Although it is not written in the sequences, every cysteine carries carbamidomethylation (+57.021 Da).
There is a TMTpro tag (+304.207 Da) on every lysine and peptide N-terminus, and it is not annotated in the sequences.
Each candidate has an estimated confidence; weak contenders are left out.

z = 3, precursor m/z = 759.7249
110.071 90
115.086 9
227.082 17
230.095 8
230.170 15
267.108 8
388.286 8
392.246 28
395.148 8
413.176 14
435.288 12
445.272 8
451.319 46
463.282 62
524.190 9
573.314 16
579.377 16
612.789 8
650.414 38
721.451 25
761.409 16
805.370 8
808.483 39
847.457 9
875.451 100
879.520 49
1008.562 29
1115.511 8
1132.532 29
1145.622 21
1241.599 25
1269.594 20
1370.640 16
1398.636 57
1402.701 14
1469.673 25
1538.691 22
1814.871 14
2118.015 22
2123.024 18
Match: SAPGSGNPCHEASAAQK
Confidence in the match: secure
Chemical formula: C82[13C]14H155N25[15N]4O32S
Calculated mass: 2276.1465 Da
Precursor mass error: +2.8 ppm
Explained intensity: 89%
Cleavages seen: 12 of 16
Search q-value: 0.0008
Organism: Homo sapiens
Precursor neutral mass: 2276.153 Da
Peptide ends: one end was not made by the enzyme
Assignments: b7 (875.451) | imm(H) (110.071) | b2 (463.282) | b11 (1398.636) | y6 (879.520) | y1 (451.319) | y5 (808.483) | y3 (650.414) | y7 (1008.562) | b9 (1132.532) | b1 (392.246) | y4 (721.451) | b12 (1469.673) | a10 (1241.599) | b13-H2O (1538.691) | y8 (1145.622) | b10 (1269.594) | y2 (579.377) | b6 (761.409) | y8++ (573.314) | a11 (1370.640) | y15 (1814.871) | internal PGSGN (413.176) | y10 (1402.701) | a2 (435.288) | a7 (847.457) | internal PCHE (524.190) | internal HE (267.108) | b9-NH3 (1115.511) | b2-H2O (445.272) | b14-H2O++ (805.370) | internal PCH (395.148)

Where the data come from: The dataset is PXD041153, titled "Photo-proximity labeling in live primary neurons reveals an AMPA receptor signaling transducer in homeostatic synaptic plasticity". Sample: Rattus norvegicus. Conditions of this sample: material: primary neurons. The protein sample was treated with trypsin for digestion. Analysis was carried out on Orbitrap Exploris 480. Fragments with a clear isotope pattern were recalculated as singly charged ions.